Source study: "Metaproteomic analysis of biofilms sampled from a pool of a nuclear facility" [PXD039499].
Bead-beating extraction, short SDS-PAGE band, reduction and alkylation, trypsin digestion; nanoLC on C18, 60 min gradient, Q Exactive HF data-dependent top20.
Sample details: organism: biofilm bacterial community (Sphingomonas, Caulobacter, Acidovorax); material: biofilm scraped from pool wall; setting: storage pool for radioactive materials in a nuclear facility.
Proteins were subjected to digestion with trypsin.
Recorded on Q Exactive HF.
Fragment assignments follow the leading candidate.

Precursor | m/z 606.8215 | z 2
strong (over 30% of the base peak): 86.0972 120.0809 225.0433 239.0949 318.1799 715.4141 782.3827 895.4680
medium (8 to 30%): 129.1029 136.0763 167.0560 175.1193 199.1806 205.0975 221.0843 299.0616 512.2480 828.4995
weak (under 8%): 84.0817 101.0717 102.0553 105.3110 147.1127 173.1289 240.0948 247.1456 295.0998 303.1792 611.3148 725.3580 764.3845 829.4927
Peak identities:
  175.12 y1 +R
  512.25 y4 +SYS
  611.31 y5 +V
  725.36 y6 +N
  782.38 y7 +G
  895.47 y8 +L
  205.10 b2 +FG
  318.18 b3 +L
  86.10 Imm-L/I
  120.08 Imm-F
  136.08 Imm-Y
Sequence: FGLLGNVSYSR (0.99)
Mods: none
Molecular formula: C55H85N15O16
Theoretical neutral mass: 1211.6299 Da
Error: -1.2 ppm
Matched intensity: 58%
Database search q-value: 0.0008
Precursor neutral mass: 1211.628 Da